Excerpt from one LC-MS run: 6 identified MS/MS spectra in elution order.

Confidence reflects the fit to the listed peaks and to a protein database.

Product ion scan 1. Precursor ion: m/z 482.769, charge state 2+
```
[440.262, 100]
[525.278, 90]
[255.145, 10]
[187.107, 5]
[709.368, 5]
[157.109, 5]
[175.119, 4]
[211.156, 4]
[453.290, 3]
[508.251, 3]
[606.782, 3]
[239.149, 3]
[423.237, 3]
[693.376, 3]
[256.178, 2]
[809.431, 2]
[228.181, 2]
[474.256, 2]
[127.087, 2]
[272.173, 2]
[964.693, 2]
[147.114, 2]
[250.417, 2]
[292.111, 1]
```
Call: RVPGDPAPR (confidence 0.99)
Intensity explained: 90% | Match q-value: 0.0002 | Protein: DNA, SC003 (AO090003000270, Q2ULU0)
Assignments:
- y1-H2O, 157.109
- y1, 175.119
- a2, 228.181
- b2-NH3, 239.149
- y2-NH3, 255.145
- b2, 256.178
- y2, 272.173
- y4-NH3, 423.237
- y4, 440.262
- precursor-NH3^2, 474.256
- b5-NH3, 508.251
- b5, 525.278
- b7, 693.376
- y7, 709.368

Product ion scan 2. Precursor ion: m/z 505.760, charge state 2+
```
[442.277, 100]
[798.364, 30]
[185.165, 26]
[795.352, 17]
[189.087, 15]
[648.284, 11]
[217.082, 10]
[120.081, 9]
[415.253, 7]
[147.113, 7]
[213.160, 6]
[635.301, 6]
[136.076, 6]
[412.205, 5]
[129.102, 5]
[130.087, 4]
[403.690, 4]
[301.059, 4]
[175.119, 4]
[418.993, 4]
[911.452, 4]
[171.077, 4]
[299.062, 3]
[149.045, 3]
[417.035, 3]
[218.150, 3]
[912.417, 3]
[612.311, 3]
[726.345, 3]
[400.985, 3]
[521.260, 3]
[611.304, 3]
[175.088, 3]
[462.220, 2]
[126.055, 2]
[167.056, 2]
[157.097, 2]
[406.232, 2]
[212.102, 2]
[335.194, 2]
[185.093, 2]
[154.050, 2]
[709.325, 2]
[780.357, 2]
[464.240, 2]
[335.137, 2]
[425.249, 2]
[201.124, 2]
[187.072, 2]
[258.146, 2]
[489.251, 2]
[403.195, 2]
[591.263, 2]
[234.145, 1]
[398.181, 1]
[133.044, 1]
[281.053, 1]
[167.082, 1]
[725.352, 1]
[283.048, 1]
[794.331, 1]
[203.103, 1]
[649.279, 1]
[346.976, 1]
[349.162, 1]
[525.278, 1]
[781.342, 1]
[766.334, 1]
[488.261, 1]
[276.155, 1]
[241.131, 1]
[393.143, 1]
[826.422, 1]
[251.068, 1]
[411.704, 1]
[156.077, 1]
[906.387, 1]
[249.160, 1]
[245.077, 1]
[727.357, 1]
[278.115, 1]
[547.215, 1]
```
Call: VIYNDATSK (confidence 0.99)
Intensity explained: 27% | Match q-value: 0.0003 | Protein: DNA, SC010 (AO090010000562, Q2TWG9)
Assignments:
- y1-H2O, 129.102
- y1-NH3, 130.087
- immonium Y, 136.076
- y1, 147.113
- a2, 185.165
- b2, 213.160
- y2, 234.145
- y3, 335.194
- internal-YND, 393.143
- y4, 406.232
- y5, 521.260
- y6, 635.301
- y7-H2O, 780.357
- y7-NH3, 781.342
- y7, 798.364
- y8, 911.452

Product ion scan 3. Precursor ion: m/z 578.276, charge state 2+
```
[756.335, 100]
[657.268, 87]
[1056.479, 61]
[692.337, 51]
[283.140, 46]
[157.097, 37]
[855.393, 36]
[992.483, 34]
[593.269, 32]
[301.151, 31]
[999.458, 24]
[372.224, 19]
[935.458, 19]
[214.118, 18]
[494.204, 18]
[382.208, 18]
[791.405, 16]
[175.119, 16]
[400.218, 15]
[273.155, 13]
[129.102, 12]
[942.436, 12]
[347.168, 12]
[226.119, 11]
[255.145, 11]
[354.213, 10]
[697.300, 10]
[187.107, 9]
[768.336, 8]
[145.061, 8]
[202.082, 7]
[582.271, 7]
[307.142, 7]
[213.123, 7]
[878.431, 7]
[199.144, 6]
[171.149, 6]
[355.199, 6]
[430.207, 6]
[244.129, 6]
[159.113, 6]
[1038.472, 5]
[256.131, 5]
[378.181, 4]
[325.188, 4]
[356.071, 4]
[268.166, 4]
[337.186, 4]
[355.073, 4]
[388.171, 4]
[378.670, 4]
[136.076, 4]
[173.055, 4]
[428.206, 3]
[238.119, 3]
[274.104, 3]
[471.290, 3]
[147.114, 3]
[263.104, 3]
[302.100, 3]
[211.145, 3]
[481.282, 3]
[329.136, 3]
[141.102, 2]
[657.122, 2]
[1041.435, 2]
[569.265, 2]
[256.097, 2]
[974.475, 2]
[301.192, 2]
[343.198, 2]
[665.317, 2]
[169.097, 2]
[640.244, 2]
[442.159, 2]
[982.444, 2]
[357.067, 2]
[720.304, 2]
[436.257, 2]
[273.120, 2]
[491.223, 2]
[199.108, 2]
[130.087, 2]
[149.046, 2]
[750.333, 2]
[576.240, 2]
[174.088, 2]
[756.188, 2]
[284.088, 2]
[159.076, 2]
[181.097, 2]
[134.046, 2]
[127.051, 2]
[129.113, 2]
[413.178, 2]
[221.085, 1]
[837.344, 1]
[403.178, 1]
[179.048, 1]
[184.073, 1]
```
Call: VGGSVVYM[Oxidation]GDR (confidence 0.99)
Intensity explained: 79% | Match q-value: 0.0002 | Protein: DNA, SC010 (AO090010000562, Q2TWG9)
Assignments:
- internal-GS-H2O, 127.051
- a2, 129.102
- immonium R, 129.113
- immonium Y, 136.076
- internal-GS, 145.061
- b2, 157.097
- internal-SV-CO, 159.113
- internal-SV-H2O, 169.097
- internal-VV-CO, 171.149
- internal-GD, 173.055
- y1, 175.119
- internal-GGS-H2O, 184.073
- internal-SV, 187.107
- internal-VV, 199.144
- internal-GGS, 202.082
- b3, 214.118
- internal-GSV-H2O, 226.119
- internal-GSV, 244.129
- y2-NH3, 273.120
- a4, 273.155
- b4-H2O, 283.140
- b4, 301.151
- y5^2, 329.136
- internal-GSVV, 343.198
- y3, 347.168
- a5, 372.224
- y6^2, 378.670
- b5-H2O, 382.208
- b5, 400.218
- y7^2, 428.206
- y4-CH4SO, 430.207
- b6-H2O, 481.282
- y9-H2O^2, 491.223
- y4, 494.204
- y5-CH4SO, 593.269
- y5-NH3, 640.244
- y5, 657.268
- y6-CH4SO, 692.337
- y6, 756.335
- y7-CH4SO, 791.405
- y9-CH4SO, 935.458
- y8, 942.436
- y10-CH4SO, 992.483
- y9, 999.458
- y10-H2O, 1038.472
- y10, 1056.479

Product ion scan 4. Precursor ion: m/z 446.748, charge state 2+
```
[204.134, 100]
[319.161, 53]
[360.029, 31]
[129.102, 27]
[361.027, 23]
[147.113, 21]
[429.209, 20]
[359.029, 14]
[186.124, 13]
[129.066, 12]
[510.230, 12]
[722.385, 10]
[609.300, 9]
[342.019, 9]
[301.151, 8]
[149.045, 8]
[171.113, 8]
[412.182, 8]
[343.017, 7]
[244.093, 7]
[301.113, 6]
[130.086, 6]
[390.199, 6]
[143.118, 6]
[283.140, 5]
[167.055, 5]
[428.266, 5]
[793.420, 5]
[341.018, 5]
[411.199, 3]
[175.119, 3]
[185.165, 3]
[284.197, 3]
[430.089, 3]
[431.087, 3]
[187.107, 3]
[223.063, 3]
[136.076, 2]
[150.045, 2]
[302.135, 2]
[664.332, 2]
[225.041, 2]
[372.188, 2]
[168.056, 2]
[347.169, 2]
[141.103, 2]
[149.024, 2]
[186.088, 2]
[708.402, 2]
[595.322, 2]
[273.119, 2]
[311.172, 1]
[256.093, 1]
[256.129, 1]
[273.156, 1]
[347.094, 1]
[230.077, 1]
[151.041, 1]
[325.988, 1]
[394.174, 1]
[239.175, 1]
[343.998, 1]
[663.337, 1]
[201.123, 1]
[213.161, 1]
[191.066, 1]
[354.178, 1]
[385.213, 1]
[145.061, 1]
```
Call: VALVYGDR (confidence 0.90)
Intensity explained: 12% | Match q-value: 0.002 | Protein: Carboxypeptidase (AO090701000220, Q2U908)
Assignments:
- immonium Y, 136.076
- a2, 143.118
- b2, 171.113
- y1, 175.119
- y2-NH3, 273.119
- b3, 284.197
- y3, 347.169
- y4, 510.230
- y5, 609.300
- y6, 722.385
- y7, 793.420

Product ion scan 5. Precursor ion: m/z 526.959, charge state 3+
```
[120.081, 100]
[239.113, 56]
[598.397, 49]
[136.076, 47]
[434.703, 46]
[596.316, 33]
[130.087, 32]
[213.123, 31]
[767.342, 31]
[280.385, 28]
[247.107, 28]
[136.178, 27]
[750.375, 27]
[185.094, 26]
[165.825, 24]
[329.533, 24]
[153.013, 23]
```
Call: THYETVHLPLIQK (confidence 0.90)
Intensity explained: 42% | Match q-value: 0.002 | Protein: DNA, SC124 (AO090124000044, Q2U771)
Assignments:
- y1-NH3, 130.087
- immonium Y, 136.076
- b2, 239.113
- b7^2, 434.703
- b10^2, 596.316
- y5, 598.397

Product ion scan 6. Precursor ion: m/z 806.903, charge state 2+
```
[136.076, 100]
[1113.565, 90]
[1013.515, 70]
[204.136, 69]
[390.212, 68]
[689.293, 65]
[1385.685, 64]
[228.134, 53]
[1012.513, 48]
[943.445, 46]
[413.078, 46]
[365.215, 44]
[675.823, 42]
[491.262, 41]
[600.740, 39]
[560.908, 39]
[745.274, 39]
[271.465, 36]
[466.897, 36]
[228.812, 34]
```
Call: GAVSGQTGTYSLTWGK (confidence 0.90)
Intensity explained: 50% | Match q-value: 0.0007 | Protein: glucan endo-1,3-beta-D-glucosidase (AO090003000923, Q2UK76)
Assignments:
- immonium Y, 136.076
- y2, 204.136
- b3, 228.134
- y3, 390.212
- y4, 491.262
- y9, 1012.513
- y10, 1113.565
- y13, 1385.685

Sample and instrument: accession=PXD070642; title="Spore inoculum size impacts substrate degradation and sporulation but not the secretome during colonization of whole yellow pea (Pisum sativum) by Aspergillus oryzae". Species listed for the study: Lathyrus oleraceus and Aspergillus oryzae RIB40. Experimental condition: material: aqueous extract of colonized pea; time: 7 days; medium: whole yellow pea (solid-state fermentation). Peptides were generated by digestion with trypsin. Instrument of acquisition: Orbitrap Exploris 480.